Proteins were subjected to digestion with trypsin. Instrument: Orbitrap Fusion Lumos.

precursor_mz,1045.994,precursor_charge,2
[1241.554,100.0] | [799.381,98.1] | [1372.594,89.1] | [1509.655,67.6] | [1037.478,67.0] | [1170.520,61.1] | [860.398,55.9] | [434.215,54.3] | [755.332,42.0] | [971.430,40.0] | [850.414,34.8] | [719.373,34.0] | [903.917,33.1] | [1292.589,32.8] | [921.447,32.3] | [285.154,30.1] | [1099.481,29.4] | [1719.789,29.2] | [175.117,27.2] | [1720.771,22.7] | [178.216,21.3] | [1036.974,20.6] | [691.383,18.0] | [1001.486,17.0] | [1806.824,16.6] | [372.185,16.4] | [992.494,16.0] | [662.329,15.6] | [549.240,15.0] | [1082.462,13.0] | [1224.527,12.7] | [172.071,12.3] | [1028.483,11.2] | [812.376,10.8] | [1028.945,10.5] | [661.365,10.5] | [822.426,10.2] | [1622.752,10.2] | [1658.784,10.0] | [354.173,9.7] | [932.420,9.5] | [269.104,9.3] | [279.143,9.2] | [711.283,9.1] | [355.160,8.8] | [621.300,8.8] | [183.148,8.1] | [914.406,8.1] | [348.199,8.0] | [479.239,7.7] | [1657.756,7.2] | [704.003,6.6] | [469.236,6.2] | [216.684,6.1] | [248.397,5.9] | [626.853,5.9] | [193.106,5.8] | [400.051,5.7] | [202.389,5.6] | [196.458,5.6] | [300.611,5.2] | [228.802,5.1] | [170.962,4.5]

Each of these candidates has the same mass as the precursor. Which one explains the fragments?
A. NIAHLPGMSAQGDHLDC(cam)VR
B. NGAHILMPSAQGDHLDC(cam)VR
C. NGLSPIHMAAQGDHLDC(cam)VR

Final answer: C, NGLSPIHMAAQGDHLDC(cam)VR.

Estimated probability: 99%
Ions assigned:
m/z 172.07: b(2)
m/z 175.12: y(1)
m/z 269.10: internal HM
m/z 285.15: b(3)
m/z 348.20: internal PIH
m/z 354.17: b(4)-H2O
m/z 355.16: b(4)-NH3
m/z 372.19: b(4)
m/z 434.22: y(3)
m/z 469.24: b(5)
m/z 479.24: internal PIHM
m/z 549.24: y(4)
m/z 662.33: y(5)
m/z 691.38: a(7)
m/z 719.37: b(7)
m/z 755.33: y(13)++
m/z 799.38: y(6)
m/z 822.43: a(8)
m/z 850.41: b(8)
m/z 860.40: y(15)++
m/z 903.92: y(16)++
m/z 914.41: y(7)
m/z 921.45: b(9)
m/z 971.43: y(8)
m/z 992.49: b(10)
m/z 1036.97: precursor-H2O++
m/z 1037.48: precursor-NH3++
m/z 1082.46: y(9)-NH3
m/z 1099.48: y(9)
m/z 1170.52: y(10)
m/z 1224.53: y(11)-NH3
m/z 1241.55: y(11)
m/z 1292.59: b(13)
m/z 1372.59: y(12)
m/z 1509.66: y(13)
m/z 1622.75: y(14)
m/z 1657.76: b(16)
m/z 1719.79: y(15)
m/z 1806.82: y(16)